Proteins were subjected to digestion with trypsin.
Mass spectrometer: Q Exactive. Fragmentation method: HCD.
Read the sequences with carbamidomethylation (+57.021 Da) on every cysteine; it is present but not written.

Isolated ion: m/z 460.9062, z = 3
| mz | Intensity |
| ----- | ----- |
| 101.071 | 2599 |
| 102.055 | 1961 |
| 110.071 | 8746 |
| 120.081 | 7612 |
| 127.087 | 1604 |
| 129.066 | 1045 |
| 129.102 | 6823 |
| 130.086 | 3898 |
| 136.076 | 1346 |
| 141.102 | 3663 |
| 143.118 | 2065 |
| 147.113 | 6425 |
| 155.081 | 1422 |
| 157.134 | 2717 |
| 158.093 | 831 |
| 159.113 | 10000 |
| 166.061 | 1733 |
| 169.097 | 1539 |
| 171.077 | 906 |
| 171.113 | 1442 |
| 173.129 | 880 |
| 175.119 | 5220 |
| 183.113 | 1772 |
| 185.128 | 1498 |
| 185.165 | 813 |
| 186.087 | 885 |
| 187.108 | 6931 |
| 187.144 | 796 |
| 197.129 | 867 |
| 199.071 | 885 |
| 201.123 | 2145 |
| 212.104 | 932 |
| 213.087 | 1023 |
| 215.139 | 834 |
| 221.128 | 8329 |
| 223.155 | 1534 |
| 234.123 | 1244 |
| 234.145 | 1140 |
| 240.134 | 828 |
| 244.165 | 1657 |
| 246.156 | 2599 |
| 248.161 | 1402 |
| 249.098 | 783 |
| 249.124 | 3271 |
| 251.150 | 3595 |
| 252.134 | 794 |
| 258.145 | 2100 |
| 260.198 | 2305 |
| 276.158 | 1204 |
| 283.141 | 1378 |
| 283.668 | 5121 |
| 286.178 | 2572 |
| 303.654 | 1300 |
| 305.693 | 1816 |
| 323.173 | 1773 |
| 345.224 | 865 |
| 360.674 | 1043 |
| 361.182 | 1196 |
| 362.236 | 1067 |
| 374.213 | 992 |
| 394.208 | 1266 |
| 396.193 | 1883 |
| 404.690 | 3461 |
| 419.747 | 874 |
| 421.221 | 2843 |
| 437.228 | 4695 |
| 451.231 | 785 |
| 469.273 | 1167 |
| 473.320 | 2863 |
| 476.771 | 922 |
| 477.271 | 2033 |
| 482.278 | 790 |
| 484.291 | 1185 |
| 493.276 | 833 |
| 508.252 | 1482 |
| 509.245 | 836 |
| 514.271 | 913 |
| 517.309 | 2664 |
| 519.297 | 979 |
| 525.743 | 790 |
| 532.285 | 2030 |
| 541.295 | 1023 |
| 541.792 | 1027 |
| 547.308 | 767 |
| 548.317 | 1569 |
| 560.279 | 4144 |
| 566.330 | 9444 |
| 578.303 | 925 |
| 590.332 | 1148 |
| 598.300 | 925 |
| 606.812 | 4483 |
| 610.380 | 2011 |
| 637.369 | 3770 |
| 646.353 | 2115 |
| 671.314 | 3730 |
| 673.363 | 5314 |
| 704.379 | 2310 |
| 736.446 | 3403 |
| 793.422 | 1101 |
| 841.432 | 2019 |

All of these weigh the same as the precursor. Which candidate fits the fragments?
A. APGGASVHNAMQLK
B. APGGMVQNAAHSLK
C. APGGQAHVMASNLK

A, sequence APGGASVHNAMQLK.

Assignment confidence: 99%
Annotated peaks: y1 +K 147.113, y2 +L 260.198, y4 +MQ 519.297, y5 +A 590.332, y6 +N 704.379, y7 +H 841.432, y7^2 421.221, y9^2 +SV 514.271, y11^2 +GA 578.303, y12^2 +G 606.812, y13^3 +P 437.228, b2 +AP 169.097, b4 +GG 283.141, b9^2 396.193, y1-H2O 129.102, y1-NH3 130.086, y12-NH3^2 598.300, a2 141.102, imm(Q) 101.071, imm(H) 110.071